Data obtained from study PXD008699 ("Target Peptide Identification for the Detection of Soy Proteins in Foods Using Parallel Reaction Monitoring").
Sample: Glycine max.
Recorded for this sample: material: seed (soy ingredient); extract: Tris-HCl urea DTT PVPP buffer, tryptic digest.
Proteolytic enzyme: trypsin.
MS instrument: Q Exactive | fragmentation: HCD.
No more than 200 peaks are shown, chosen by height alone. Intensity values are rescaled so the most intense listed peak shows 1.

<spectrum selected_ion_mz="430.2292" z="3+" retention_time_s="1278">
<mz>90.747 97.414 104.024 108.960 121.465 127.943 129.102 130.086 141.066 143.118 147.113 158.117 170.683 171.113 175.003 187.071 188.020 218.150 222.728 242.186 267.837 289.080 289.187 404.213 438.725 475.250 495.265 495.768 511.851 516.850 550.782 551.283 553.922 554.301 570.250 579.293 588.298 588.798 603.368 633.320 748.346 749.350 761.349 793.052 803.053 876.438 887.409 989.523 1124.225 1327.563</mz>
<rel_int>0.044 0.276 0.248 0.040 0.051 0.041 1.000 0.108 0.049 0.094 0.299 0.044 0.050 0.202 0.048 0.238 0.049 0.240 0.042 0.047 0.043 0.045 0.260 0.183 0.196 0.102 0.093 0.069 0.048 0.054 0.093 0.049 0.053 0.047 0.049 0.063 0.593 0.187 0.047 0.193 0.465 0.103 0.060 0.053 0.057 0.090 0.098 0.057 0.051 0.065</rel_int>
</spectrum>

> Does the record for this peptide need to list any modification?
No modifications to list.

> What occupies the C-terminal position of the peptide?
Lysine (K).

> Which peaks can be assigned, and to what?
147.113 y1 +K, 218.150 y2 +A, 289.187 y3 +A, 404.213 y4 +D, 475.250 y5 +A, 633.320 y7 +SA, 748.346 y8 +D, 876.438 y9 +K, 438.725 y9^2, 989.523 y10 +L, 495.265 y10^2, 588.298 y12^2 +GE, 171.113 b2 +LG, 129.102 y1-18, 130.086 y1-17, 550.782 y11-18^2, 579.293 y12-18^2, 143.118 a2, 187.071 int. GE, 242.186 int. LK, 495.768 y10^2 13C, 551.283 y11-18^2 13C, 588.798 y12^2 13C, 749.350 y8 13C

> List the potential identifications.
LGELKDSAADAAK
Confidence in the match: 0.99

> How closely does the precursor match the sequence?
Error -1.0 ppm vs. calculated m/z 430.2296.

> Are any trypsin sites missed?
Missed after K5; count 1.

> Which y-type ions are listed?
y1, y2, y3, y4, y5, y7, y8, y9, y10 and y12.